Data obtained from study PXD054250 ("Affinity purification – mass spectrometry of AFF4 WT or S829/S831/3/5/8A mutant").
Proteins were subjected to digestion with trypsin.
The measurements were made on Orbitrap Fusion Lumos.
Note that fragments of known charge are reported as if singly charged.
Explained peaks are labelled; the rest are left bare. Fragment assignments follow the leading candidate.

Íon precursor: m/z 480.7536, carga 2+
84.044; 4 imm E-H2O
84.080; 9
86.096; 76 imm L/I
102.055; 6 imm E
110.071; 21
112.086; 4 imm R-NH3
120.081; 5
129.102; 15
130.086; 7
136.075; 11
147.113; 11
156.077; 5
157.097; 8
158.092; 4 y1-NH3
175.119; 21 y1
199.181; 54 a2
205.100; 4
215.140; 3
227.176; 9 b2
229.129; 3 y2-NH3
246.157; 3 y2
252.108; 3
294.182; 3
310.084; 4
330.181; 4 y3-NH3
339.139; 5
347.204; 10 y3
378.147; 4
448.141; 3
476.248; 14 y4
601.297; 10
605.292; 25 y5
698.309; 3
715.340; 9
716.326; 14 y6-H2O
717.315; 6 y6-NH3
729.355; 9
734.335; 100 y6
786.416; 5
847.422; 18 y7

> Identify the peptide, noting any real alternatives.
- LIEEETAR (confidence 99%)

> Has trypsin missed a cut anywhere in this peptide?
There are none.

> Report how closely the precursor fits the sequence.
Against the calculated m/z of 480.7535, the error is +0.3 ppm.